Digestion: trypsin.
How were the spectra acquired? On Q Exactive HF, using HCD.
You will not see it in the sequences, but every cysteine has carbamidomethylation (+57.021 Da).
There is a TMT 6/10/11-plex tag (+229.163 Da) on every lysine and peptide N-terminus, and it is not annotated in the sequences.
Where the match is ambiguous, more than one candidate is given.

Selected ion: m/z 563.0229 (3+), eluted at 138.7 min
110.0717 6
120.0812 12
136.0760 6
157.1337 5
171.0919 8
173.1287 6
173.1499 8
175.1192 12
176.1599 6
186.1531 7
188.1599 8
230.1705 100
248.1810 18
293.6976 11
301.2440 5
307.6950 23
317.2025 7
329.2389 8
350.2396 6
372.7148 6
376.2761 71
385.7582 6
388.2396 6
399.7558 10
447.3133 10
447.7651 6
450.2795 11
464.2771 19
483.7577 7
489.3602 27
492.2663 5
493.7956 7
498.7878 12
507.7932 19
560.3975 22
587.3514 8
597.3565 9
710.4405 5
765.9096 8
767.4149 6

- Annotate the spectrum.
  376.28 y(1)+ +K | 489.36 y(2)+ +L | 560.40 y(3)+ +A | 307.70 b(3)++ +RVE | 399.76 b(5)++ +IA | 464.28 b(6)++ +E | 507.79 b(7)++ +S | 597.36 b(3)-NH3+ | 710.44 b(4)-NH3+ | 498.79 b(7)-H2O++ | 230.17 tag ion

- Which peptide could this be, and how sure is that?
  RVEIAESLALK (high, 99%)

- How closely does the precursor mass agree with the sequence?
  That is an error of +1.4 ppm, since the calculated m/z is 563.0221.